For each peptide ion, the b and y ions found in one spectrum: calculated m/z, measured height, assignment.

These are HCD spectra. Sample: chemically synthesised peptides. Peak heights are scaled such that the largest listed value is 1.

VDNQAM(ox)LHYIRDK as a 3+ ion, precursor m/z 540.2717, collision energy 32
1162.604 / 0.07 <y_9+>;
1091.567 / 0.08 <y_8+>;
944.531 / 0.18 <y_7+>;
831.447 / 0.33 <y_6+>;
760.370 / 1.00 <y_12++>;
702.856 / 0.69 <y_11++>;
694.388 / 0.45 <y_5+>;
645.835 / 0.17 <y_10++>;
581.805 / 0.49 <y_9++>;
546.287 / 0.19 <y_8++>;
531.325 / 0.16 <y_4+>;
472.769 / 0.06 <y_7++>;
418.241 / 0.17 <y_3+>;
416.227 / 0.09 <y_6++>;
329.146 / 0.06 <b_3+>;
262.140 / 0.04 <y_2+>;
215.103 / 0.40 <b_2+>;
147.113 / 0.08 <y_1+>

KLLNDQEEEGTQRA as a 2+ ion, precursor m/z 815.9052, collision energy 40
1276.540 / 0.14 <y_11+>;
1162.497 / 0.28 <y_10+>;
1047.470 / 0.53 <y_9+>;
919.412 / 0.33 <y_8+>;
790.369 / 0.50 <y_7+>;
661.326 / 0.50 <y_6+>;
584.340 / 0.11 <b_5+>;
532.284 / 1.00 <y_5+>;
475.262 / 0.11 <y_4+>;
469.313 / 0.06 <b_4+>;
374.215 / 0.22 <y_3+>;
355.270 / 0.44 <b_3+>;
246.156 / 0.19 <y_2+>;
242.186 / 0.33 <b_2+>

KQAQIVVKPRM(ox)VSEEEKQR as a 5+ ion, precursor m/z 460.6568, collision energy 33
905.432 / 0.03 <y_7+>;
818.400 / 0.07 <y_6+>;
816.430 / 0.14 <y_13++>;
766.896 / 0.24 <y_12++>;
702.849 / 1.00 <y_11++>;
689.358 / 0.10 <y_5+>;
668.409 / 0.07 <b_6+>;
615.340 / 0.14 <y_15+++>;
577.645 / 0.38 <y_14+++>;
569.341 / 0.48 <b_5+>;
560.315 / 0.21 <y_4+>;
544.623 / 0.69 <y_13+++>;
537.640 / 0.03 <b_14+++>;
511.600 / 0.55 <y_12+++>;
468.902 / 0.41 <y_11+++>;
456.257 / 0.59 <b_4+>;
453.220 / 0.07 <y_7++>;
431.272 / 0.31 <y_3+>;
409.704 / 0.03 <y_6++>;
345.182 / 0.10 <y_5++>;
328.198 / 0.21 <b_3+>;
303.178 / 0.52 <y_2+>;
285.174 / 0.03 <b_5++>;
280.661 / 0.34 <y_4++>;
257.161 / 0.10 <b_2+>;
228.632 / 0.14 <b_4++>;
216.140 / 0.14 <y_3++>;
175.119 / 0.45 <y_1+>

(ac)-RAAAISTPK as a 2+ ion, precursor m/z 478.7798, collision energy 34
758.441 / 0.02 <y_8+>;
713.394 / 0.47 <b_7+>;
687.404 / 0.02 <y_7+>;
616.366 / 0.02 <y_6+>;
612.346 / 0.20 <b_6+>;
545.329 / 0.01 <y_5+>;
525.314 / 0.20 <b_5+>;
432.245 / 0.02 <y_4+>;
412.230 / 0.20 <b_4+>;
345.213 / 0.05 <y_3+>;
341.193 / 0.02 <b_3+>;
306.677 / 0.02 <b_6++>;
270.156 / 0.01 <b_2+>;
263.161 / 0.01 <b_5++>;
244.166 / 1.00 <y_2+>;
199.119 / 0.06 <b_1+>;
147.113 / 0.18 <y_1+>

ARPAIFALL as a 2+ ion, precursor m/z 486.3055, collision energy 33
840.509 / 0.20 <b_8+>;
727.425 / 1.00 <b_7+>;
656.388 / 0.46 <b_6+>;
509.319 / 0.25 <b_5+>;
396.235 / 0.03 <b_4+>;
364.216 / 0.10 <b_7++>;
328.698 / 0.06 <b_6++>;
245.186 / 0.15 <y_2+>;
228.146 / 0.04 <b_2+>;
132.102 / 0.16 <y_1+>

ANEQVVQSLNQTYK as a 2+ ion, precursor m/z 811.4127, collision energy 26
1436.738 / 0.03 <y_12+>;
1312.649 / 0.01 <b_12+>;
1307.695 / 0.12 <y_11+>;
1211.601 / 0.03 <b_11+>;
1179.637 / 0.36 <y_10+>;
1083.543 / 0.02 <b_10+>;
1080.568 / 1.00 <y_9+>;
981.500 / 0.64 <y_8+>;
969.500 / 0.02 <b_9+>;
856.416 / 0.03 <b_8+>;
853.441 / 0.51 <y_7+>;
769.384 / 0.06 <b_7+>;
766.409 / 0.16 <y_6+>;
718.873 / 0.04 <y_12++>;
654.351 / 0.05 <y_11++>;
653.325 / 0.23 <y_5+>;
641.325 / 0.15 <b_6+>;
542.257 / 0.40 <b_5+>;
539.282 / 0.07 <y_4+>;
443.188 / 0.27 <b_4+>;
411.224 / 0.12 <y_3+>;
315.130 / 0.16 <b_3+>;
310.176 / 0.09 <y_2+>;
186.087 / 0.13 <b_2+>;
147.113 / 0.06 <y_1+>

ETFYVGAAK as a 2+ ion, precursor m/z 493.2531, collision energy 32
856.456 / 0.04 <y_8+>;
755.409 / 0.42 <y_7+>;
608.340 / 0.77 <y_6+>;
445.277 / 0.87 <y_5+>;
378.208 / 0.03 <y_7++>;
346.208 / 1.00 <y_4+>;
304.674 / 0.02 <y_6++>;
289.187 / 0.11 <y_3+>;
231.098 / 0.09 <b_2+>;
218.150 / 0.25 <y_2+>;
147.113 / 0.18 <y_1+>

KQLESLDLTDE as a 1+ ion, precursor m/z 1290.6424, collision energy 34
1162.547 / 0.02 <y_10+>;
1143.589 / 0.26 <b_10+>;
1034.489 / 0.04 <y_9+>;
1028.562 / 0.22 <b_9+>;
927.515 / 0.42 <b_8+>;
921.405 / 0.03 <y_8+>;
814.430 / 1.00 <b_7+>;
792.362 / 0.02 <y_7+>;
699.404 / 0.54 <b_6+>;
592.246 / 0.02 <y_5+>;
586.320 / 0.29 <b_5+>;
499.287 / 0.36 <b_4+>;
477.219 / 0.03 <y_4+>;
370.245 / 0.33 <b_3+>;
364.135 / 0.08 <y_3+>;
263.087 / 0.05 <y_2+>;
257.161 / 0.18 <b_2+>

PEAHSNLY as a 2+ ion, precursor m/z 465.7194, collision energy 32
833.379 / 0.03 <y_7+>;
749.358 / 0.14 <b_7+>;
704.336 / 0.05 <y_6+>;
636.274 / 0.48 <b_6+>;
633.299 / 0.03 <y_5+>;
522.231 / 0.12 <b_5+>;
435.199 / 0.18 <b_4+>;
417.193 / 0.02 <y_7++>;
375.182 / 0.09 <b_7++>;
352.672 / 0.20 <y_6++>;
318.640 / 1.00 <b_6++>;
298.140 / 0.07 <b_3+>;
295.165 / 0.10 <y_2+>;
261.619 / 0.10 <b_5++>;
227.103 / 0.08 <b_2+>;
218.103 / 0.07 <b_4++>;
182.081 / 0.39 <y_1+>